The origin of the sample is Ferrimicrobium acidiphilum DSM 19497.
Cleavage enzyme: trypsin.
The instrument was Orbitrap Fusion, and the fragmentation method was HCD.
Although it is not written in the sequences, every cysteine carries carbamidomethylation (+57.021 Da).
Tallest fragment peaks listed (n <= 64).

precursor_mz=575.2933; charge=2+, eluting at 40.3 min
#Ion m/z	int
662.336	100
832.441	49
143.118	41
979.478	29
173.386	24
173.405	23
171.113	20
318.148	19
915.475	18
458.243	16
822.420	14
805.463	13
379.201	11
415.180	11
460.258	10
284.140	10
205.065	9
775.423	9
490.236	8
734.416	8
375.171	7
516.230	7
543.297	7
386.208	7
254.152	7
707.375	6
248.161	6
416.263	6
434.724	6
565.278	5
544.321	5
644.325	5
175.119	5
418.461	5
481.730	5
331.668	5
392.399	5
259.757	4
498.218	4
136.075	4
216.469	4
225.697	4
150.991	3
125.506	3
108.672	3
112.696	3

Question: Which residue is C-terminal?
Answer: Lysine, i.e. K.

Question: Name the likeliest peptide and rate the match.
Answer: GIM(+15.99)GLPWMTK (99%)

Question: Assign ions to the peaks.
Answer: 143.12: a2, 171.11: b2, 205.07: internal M(+15.99)G, 248.16: y2, 254.15: b3-CH4SO, 284.14: internal PW, 318.15: b3, 331.67: y5^2, 375.17: b4, 379.20: y3, 415.18: internal PWM, 458.24: y8-CH4SO^2, 481.73: y8-NH3^2, 490.24: y8^2, 516.23: internal PWMT, 543.30: precursor-CH4SO^2, 565.28: y4, 644.33: y5-H2O, 662.34: y5, 775.42: y6, 832.44: y7, 915.48: y8-CH4SO, 979.48: y8
Probable co-eluting peptide: ALDHLLAAVDYQQLR, charge 3, m/z 575.98; its peaks: 175.12: y1, 416.26: y3, 544.32: y4, 734.42: b7, 805.46: b8